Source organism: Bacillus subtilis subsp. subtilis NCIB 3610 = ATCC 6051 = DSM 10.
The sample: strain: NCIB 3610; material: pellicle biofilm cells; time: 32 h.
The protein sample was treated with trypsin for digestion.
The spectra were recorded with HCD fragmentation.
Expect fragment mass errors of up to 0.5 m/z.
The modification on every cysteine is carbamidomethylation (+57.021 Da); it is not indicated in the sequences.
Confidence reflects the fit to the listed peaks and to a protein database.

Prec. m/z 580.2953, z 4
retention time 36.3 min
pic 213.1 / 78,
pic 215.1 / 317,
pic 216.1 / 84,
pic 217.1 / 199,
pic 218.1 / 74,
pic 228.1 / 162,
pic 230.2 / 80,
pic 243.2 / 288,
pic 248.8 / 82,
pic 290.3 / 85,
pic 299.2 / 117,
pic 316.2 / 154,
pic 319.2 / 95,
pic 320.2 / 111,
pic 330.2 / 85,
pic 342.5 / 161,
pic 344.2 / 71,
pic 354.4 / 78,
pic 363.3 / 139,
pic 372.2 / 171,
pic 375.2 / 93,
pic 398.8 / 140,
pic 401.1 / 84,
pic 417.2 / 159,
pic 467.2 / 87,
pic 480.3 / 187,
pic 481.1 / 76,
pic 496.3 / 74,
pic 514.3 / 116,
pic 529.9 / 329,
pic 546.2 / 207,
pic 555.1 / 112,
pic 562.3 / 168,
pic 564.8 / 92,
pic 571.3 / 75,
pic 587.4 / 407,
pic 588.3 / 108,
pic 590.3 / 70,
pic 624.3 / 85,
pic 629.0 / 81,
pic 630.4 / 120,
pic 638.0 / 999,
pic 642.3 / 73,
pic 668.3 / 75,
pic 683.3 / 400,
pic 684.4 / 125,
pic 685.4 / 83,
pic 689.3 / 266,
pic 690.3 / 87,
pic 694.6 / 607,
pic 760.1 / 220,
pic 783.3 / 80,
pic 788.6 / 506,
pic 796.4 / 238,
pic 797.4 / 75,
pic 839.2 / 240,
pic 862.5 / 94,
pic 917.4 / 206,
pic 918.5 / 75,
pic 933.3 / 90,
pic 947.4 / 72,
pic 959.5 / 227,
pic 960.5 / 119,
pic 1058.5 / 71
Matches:
- ANINTQTGMITDVYLHENRK	0.99
Modified residues: none
Chemical formula: C98H160N30O33S
Matched intensity: 55%
Bond coverage: 14 of 19
Protein match: Uncharacterized protein YueH (yueH, O32093)
Organism: Bacillus subtilis
Observed mass: 2317.152 Da
Order not shown by the fragments: A1-I3, N4-T5, N18-K20
Ion assignments:
299.2,b3+
398.8,y6++
417.2,y3+
480.3,y7++
496.3,b5-H2O+
514.3,b5+
529.9,y8++
546.2,y4+
587.4,y9++
624.3,b6-H2O+
638.0,y10++
642.3,b6+
683.3,y5+
684.4,y5+ isotope
694.6,y11++
760.1,y12++
783.3,b8-NH3+
788.6,y13++
796.4,y6+
797.4,y6+ isotope
839.2,y14++
959.5,y7+
960.5,y7+ isotope
1058.5,y8+